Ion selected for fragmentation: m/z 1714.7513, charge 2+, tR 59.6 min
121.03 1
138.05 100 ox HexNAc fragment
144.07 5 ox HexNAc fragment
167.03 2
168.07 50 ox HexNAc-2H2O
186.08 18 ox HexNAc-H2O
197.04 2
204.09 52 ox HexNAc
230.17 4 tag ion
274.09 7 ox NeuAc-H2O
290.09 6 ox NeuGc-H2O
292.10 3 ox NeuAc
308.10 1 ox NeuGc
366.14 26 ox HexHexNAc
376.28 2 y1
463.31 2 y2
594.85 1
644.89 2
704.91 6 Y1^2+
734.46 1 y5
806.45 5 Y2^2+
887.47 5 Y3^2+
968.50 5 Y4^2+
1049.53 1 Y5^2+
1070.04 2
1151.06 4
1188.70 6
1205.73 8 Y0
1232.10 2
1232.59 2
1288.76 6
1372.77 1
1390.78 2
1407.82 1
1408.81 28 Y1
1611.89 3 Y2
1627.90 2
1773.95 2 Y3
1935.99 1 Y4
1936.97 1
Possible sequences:
  [TMT6plex]-QN[Glycan:HexNAc4Hex5NeuAc1NeuGc1]GTLSK[TMT6plex] as its M+2 isotope [probable, 90%]
Modifications: a TMT 6/10/11-plex tag on the N-terminus, an N-glycan of composition HexNAc4Hex5NeuAc1NeuGc1 on N2 and a TMT 6/10/11-plex tag on K7
Share of listed intensity explained: 90%
Order not fixed by the main ion series: Q1-N2, G3-L5

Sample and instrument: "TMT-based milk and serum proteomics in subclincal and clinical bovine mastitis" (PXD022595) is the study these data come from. The material is from Bos taurus. Naturally occurring bovine mastitis was studied by quantifying milk and serum proteome changes in healthy cows, cows with subclinical mastitis and cows with clinical mastitis. Samples from individual cows were TMT sixplex labelled together with a pooled internal standard and analysed by shotgun LC-MS/MS; these runs are the serum sets. Recorded for this sample: material: serum. The protease here was trypsin. Analysis was carried out on Q Exactive.